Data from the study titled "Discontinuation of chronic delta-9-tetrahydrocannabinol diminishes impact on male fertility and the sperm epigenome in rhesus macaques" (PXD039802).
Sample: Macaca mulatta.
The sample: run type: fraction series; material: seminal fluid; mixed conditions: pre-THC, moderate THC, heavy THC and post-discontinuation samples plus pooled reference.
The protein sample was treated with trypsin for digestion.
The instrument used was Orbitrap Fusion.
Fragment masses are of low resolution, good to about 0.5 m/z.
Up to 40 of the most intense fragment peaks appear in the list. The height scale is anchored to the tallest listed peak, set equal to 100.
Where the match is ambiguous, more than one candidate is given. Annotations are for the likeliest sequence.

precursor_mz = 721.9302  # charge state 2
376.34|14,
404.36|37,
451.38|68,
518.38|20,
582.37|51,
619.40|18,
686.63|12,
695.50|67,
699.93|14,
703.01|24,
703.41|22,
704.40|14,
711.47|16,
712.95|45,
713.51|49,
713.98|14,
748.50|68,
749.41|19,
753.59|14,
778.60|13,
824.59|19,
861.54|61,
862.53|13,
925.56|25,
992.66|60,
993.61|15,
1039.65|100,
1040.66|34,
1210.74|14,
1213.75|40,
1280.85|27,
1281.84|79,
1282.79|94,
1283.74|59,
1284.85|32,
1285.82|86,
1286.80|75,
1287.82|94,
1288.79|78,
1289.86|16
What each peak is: 376.34 [a1]; 404.36 [b1]; 451.38 [y1]; 518.38 [b2]; 582.37 [y2]; 619.40 [b3]; 695.50 [y3]; 712.95 [p-H2O++]; 748.50 [b4]; 749.41 [b4 isotope]; 824.59 [y4]; 861.54 [b5]; 862.53 [b5 isotope]; 925.56 [y5]; 992.66 [b6]; 993.61 [b6 isotope]; 1039.65 [y6]; 1040.66 [y6 isotope]
ID: [TMTpro]-VNTELMK[TMTpro] (firm, 99%)
Elemental formula: C51[13C]14H113N11[15N]4O18S
Mass error: -0.1 ppm
Matched intensity: 45%
Bonds covered: 6 of 6
Neutral mass: 1441.846 Da
Residues the ladder does not order: none